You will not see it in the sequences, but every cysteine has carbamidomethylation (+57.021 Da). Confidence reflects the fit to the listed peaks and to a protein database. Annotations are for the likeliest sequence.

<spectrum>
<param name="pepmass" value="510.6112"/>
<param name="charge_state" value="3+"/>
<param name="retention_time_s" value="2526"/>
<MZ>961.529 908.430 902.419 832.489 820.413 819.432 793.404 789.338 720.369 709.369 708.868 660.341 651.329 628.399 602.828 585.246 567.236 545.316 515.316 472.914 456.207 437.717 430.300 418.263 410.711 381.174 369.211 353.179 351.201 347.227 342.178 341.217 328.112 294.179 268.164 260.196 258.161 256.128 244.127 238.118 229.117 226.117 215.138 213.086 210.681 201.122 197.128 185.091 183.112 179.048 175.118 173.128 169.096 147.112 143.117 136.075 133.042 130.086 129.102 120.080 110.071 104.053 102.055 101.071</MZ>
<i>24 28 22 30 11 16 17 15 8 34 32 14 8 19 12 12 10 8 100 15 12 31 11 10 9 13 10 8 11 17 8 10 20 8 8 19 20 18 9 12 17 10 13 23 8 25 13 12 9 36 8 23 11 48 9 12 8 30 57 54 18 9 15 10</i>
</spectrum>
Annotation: y1 at 147.112, y2 at 260.196, y3 at 347.227, y4 at 418.263, y5 at 515.316, y5(2+) at 258.161, y6 at 628.399, y8 at 832.489, y9 at 961.529, y10(2+) at 545.316, y11(2+) at 602.828, y12(2+) at 660.341, y13(2+) at 708.868, y13(3+) at 472.914, b8 at 902.419, y1-H2O at 129.102, y1-NH3 at 130.086, y4-NH3(2+) at 201.122, internal PA at 169.096, internal PD-CO at 185.091, internal PD at 213.086, internal PAS-H2O at 238.118, internal DK at 244.127, internal PAS at 256.128, internal PDD at 328.112, internal LPAS at 369.211, internal PDDK at 456.207, internal PDDKE at 585.246, Imm-E at 102.055, Imm-F at 120.080, y13(2+) iso1 at 709.369
Proposed peptide: IPDDKEGFLPASIK, probability 0.99
PTMs: none | Bonds covered: 12 of 13 | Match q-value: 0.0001 | From protein: Myosin-10-like (LOC116307794, A0A6P8J216) | Neutral mass: 1528.812 Da | Specificity: one end was not made by the enzyme | Residues whose order the peaks leave open: G7-F8

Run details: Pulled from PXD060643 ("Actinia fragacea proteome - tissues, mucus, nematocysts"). This sample is of Actinia fragacea origin. Conditions of this sample: extract: SDT buffer protein extract, trypsin digest. Proteolytic enzyme: trypsin. Run on Q Exactive HF, fragmented with HCD.